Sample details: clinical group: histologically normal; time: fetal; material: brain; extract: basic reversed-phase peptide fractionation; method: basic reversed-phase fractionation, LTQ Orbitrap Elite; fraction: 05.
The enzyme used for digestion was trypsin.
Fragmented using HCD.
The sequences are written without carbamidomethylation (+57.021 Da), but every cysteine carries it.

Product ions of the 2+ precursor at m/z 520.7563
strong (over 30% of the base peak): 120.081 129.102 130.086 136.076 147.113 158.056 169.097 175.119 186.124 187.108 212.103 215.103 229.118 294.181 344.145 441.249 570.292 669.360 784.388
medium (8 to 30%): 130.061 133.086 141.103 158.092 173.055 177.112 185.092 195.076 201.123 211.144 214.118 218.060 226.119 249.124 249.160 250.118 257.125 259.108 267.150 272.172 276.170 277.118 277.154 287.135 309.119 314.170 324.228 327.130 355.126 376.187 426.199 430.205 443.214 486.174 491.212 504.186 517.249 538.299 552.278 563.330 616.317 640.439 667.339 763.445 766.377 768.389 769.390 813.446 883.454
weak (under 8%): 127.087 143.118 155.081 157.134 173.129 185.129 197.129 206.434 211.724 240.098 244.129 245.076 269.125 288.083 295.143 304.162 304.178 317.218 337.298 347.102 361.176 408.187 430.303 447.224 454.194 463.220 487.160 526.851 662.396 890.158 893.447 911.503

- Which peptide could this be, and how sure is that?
  (carb)-NVDVEFFK, confident

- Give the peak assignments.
  120.081 [Imm-F], 129.102 [y1-H2O], 130.061 [a1], 130.086 [y1-NH3], 147.113 [y1], 158.056 [b1], 240.098 [b2-NH3], 257.125 [b2], 276.170 [y2-H2O], 277.154 [y2-NH3], 294.181 [y2], 314.170 [internal VDV], 344.145 [internal DVE], 355.126 [b3-NH3], 376.187 [internal VEF], 441.249 [y3], 443.214 [internal VDVE], 454.194 [b4-NH3], 491.212 [internal DVEF], 552.278 [y4-H2O], 570.292 [y4], 669.360 [y5], 766.377 [y6-H2O], 784.388 [y6], 883.454 [y7]

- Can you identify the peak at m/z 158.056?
  The signal at m/z 158.056 corresponds to b1, namely the first residue (N), charge 1+.

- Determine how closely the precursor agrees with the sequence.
  Theoretical m/z = 520.7560, thus error = +0.6 ppm.